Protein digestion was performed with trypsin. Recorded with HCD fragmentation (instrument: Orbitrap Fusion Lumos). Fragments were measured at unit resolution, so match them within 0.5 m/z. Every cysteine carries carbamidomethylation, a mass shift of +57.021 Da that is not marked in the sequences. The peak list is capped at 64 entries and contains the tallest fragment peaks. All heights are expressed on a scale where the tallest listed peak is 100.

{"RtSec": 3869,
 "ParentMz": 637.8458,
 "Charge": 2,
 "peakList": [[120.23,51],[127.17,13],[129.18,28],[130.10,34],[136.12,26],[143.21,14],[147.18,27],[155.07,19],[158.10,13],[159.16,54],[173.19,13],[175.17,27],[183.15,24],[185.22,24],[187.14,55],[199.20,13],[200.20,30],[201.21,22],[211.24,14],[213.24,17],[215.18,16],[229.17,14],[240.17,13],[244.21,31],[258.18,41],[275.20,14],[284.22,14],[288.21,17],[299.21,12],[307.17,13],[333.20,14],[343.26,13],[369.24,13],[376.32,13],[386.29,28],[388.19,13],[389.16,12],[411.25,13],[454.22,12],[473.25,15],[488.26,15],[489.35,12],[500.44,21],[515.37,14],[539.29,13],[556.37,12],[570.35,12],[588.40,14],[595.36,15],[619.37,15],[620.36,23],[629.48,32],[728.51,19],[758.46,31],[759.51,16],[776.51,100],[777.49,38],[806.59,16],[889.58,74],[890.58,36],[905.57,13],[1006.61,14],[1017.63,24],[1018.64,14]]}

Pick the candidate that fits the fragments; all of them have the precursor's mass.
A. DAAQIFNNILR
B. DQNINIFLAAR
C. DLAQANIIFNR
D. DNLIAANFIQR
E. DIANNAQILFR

A. How many b and y ions match? 11 for A, 2 for B, 5 for C, 2 for D and 3 for E.

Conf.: 0.99
Labelled peaks:
120.23 → Imm-F
159.16 → a2+
175.17 → y1+
187.14 → b2+
240.17 → b3-H2O+
258.18 → b3+
288.21 → y2+
369.24 → b4-NH3+
386.29 → b4+
515.37 → y4+
629.48 → y5+
776.51 → y6+
777.49 → y6+ 13C
889.58 → y7+
890.58 → y7+ 13C
1017.63 → y8+
1018.64 → y8+ 13C